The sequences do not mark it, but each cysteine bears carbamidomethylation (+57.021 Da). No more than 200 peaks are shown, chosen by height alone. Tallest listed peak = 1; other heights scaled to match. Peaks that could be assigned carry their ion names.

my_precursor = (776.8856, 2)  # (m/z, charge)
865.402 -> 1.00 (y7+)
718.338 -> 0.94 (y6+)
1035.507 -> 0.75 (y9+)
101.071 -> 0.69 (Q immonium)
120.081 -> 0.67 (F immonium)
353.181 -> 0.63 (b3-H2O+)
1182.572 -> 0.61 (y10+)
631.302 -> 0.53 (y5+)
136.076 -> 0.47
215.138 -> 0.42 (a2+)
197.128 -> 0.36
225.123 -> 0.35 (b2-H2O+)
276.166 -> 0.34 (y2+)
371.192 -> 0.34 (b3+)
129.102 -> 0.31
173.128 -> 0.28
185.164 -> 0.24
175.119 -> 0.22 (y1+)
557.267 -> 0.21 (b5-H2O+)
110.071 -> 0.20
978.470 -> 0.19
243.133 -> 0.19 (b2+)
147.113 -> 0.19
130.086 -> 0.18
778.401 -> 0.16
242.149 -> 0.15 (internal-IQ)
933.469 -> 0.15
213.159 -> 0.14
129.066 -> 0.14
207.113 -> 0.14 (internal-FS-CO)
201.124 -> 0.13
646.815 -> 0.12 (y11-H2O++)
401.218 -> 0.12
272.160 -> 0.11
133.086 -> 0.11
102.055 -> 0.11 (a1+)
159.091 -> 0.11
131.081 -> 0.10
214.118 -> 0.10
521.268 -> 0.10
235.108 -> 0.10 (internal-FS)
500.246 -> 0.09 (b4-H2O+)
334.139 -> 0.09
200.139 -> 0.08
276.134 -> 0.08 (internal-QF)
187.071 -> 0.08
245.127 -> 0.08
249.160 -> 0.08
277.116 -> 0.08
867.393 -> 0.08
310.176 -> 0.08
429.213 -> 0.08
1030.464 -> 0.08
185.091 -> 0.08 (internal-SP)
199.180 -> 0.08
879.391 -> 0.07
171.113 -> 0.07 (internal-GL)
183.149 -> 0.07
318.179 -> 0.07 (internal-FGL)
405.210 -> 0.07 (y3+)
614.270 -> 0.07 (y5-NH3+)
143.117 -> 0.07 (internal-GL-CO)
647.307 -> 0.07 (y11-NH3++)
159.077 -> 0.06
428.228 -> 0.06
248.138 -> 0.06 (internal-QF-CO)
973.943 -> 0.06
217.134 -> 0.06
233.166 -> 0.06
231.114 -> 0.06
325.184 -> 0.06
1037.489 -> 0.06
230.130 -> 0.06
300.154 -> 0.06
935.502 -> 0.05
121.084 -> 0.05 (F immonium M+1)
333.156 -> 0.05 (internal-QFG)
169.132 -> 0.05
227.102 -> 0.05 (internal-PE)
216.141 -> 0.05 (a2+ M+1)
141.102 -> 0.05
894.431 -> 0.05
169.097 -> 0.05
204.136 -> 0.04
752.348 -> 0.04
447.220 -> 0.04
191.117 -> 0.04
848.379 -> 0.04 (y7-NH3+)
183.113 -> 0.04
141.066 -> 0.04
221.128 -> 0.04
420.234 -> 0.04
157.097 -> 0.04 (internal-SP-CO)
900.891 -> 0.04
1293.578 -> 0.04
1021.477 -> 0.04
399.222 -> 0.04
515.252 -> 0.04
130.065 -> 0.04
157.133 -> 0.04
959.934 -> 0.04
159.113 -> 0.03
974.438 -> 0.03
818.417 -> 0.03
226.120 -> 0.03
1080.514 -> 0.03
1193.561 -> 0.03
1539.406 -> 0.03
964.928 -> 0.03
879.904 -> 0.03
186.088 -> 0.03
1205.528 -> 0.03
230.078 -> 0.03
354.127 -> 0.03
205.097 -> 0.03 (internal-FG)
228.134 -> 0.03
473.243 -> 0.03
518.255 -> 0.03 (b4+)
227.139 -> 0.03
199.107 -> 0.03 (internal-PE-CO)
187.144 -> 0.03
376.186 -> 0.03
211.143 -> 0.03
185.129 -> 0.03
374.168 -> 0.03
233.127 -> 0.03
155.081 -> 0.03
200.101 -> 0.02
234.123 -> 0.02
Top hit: EIQFGLFSPEETR
Conf.: high, 99%
Competing matches: -
Modifications: none; Formula: C70H105N17O23; Theoretical neutral mass: 1551.7569 Da; Explained intensity: 57%; Backbone bonds with an ion: 9 of 12; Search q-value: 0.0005; Protein match: DNA-directed RNA polymerase subunit (DASC09_023300, A0AAV5QJ78); Position in protein: 18-30; Precursor neutral mass: 1551.757 Da; Order not fixed by the main ion series: E1-I2, G5-L6, P9-E10

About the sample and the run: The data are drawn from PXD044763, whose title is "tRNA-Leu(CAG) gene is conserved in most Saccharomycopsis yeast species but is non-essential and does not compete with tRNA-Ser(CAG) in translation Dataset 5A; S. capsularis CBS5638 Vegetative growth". Origin (species): Saccharomycopsis capsularis. Sample conditions: strain: CBS5638; material: cells; time: 3 days (vegetative growth); medium: YPD agar. Protease: trypsin. Instrument of acquisition: Q Exactive. The software merged each recognised isotope cluster into one peak at charge 1.